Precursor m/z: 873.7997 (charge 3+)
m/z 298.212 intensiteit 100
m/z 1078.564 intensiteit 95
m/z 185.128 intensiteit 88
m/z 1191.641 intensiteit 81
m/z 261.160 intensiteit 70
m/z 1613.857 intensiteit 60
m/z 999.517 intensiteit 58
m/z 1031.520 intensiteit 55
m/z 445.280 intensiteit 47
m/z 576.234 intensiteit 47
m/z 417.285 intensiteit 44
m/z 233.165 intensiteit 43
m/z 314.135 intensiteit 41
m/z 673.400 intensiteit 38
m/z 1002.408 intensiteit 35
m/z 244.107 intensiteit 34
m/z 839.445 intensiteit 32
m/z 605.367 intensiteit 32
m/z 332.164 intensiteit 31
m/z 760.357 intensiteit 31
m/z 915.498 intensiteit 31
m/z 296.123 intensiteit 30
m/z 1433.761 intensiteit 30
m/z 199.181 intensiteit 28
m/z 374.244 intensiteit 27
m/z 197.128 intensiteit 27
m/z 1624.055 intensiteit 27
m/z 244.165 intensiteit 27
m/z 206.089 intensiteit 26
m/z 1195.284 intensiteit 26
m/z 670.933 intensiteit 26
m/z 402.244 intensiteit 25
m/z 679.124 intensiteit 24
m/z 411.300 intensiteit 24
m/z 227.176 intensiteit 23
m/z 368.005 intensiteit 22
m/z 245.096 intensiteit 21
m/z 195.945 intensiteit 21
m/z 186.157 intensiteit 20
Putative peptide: ALLFIPSEAPM[+15.9949]ELLYNQGALEKR (highly likely, 90%)
PTMs: oxidation on M11; Chemical formula: C119H191N29O35S; Mass error: -0.2 ppm; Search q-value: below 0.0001; Organism: Chlorobaculum tepidum; Observed mass: 2618.377 Da; Residues whose order the peaks leave open: A1-L2, P6-A9, P10-M11, E12-L13, N16-Q17, G18-R23
Interpreted peaks:
185.128 → b2+
296.123 → internal PSE-H2O
298.212 → b3+
314.135 → internal PSE
374.244 → internal LLF
417.285 → a4+
445.280 → b4+
673.400 → y6+
839.445 → y14++
915.498 → y8+
999.517 → y18-CH4SO++
1031.520 → y18++
1078.564 → y9+
1191.641 → y10+
1433.761 → y12+
1613.857 → y14-CH4SO+

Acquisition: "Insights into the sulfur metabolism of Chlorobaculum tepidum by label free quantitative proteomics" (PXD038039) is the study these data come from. This one is from Chlorobaculum tepidum TLS. Recorded for this sample: material: whole cell lysate; time: 40 hours post incubation. The protease used was trypsin. Fragmented using HCD.